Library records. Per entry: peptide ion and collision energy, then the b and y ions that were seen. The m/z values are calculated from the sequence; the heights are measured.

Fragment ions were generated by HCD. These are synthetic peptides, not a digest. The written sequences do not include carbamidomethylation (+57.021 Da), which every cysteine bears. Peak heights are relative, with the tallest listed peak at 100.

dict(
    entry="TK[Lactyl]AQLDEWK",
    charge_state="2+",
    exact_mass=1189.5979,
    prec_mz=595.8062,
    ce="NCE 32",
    peaks=[(147.113, 18, "y1"), (302.171, 49, "b2"), (333.192, 31, "y2"), (373.208, 23, "b3"), (429.714, 1, "b7^2"), (445.224, 6, "y7^2"), (462.235, 8, "y3"), (501.267, 3, "b4"), (545.282, 5, "y8^2"), (577.262, 11, "y4"), (614.351, 2, "b5"), (690.346, 22, "y5"), (729.378, 4, "b6"), (818.404, 16, "y6"), (858.420, 2, "b7"), (889.441, 100, "y7"), (1089.557, 6, "y8")]
)

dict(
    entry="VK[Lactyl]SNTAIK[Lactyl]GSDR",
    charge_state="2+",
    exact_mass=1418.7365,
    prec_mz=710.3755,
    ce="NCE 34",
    peaks=[(175.119, 14, "y1"), (290.146, 1, "y2"), (300.192, 24, "b2"), (377.178, 2, "y3"), (387.224, 6, "b3"), (434.199, 18, "y4"), (501.267, 1, "b4"), (602.314, 1, "b5"), (634.315, 21, "y5"), (660.841, 2, "y11^2"), (673.352, 1, "b6"), (747.400, 15, "y6"), (818.437, 16, "y7"), (919.484, 12, "y8"), (1033.527, 18, "y9"), (1120.559, 100, "y10"), (1320.675, 3, "y11")]
)

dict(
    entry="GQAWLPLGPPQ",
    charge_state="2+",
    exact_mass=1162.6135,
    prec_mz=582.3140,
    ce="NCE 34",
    peaks=[(147.076, 6, "y1"), (186.087, 44, "b2"), (244.129, 48, "y2"), (257.124, 46, "b3"), (341.182, 100, "y3"), (398.203, 56, "y4"), (443.204, 11, "b4"), (556.288, 11, "b5"), (608.340, 80, "y6"), (653.341, 2, "b6"), (721.424, 31, "y7"), (766.425, 1, "b7"), (823.446, 4, "b8")]
)

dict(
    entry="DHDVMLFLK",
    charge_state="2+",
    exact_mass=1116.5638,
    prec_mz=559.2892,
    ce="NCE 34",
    peaks=[(147.113, 74, "y1"), (253.093, 100, "b2"), (260.197, 47, "y2"), (368.120, 41, "b3"), (407.265, 22, "y3"), (467.188, 37, "b4"), (501.776, 20, "y8^2"), (520.349, 7, "y4"), (598.229, 49, "b5"), (651.390, 12, "y5"), (711.313, 52, "b6"), (750.458, 15, "y6"), (858.381, 22, "b7"), (865.485, 40, "y7")]
)